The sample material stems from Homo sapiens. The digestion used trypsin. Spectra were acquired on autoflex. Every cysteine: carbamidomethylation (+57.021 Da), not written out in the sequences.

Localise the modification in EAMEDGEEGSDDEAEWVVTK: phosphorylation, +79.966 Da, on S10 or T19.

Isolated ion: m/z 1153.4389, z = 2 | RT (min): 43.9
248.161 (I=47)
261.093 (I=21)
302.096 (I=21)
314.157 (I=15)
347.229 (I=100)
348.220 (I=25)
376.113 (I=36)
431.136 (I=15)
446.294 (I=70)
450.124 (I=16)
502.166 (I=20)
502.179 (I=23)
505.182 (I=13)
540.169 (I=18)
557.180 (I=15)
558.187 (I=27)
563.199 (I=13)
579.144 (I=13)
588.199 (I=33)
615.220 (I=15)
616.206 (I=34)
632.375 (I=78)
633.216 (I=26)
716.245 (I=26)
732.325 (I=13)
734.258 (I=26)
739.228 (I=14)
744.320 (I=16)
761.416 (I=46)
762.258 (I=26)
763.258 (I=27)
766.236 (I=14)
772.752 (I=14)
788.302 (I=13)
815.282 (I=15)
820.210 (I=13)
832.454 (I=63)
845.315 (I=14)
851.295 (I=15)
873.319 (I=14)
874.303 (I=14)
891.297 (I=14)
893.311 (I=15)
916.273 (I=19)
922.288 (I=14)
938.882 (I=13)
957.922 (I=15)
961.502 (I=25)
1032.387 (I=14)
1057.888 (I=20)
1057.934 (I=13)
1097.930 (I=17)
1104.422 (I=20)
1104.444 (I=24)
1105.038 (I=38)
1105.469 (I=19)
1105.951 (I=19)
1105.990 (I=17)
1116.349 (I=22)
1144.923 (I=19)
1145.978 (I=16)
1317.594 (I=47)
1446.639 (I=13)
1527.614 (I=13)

The modification lies on S10, hence EAMEDGEEGS(ph)DDEAEWVVTK. The modification must be on S10, not on T19, to fit y3 at 347.229, y4 at 446.294 and y5 at 632.375.

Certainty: confident, 99%
Identified fragments: y2 = 248.161 | internal-EDG = 302.096 | y3 = 347.229 | internal-MED = 376.113 | y4 = 446.294 | b5-H2O = 558.187 | y5 = 632.375 | b6 = 633.216 | y6 = 761.416 | b7 = 762.258 | y7 = 832.454 | b8 = 891.297 | y17-H3PO4^2 = 938.882 | y8 = 961.502 | precursor-H3PO4^2 = 1104.444 | precursor-NH3^2 = 1144.923 | y12-H3PO4 = 1317.594 | y13-H3PO4 = 1446.639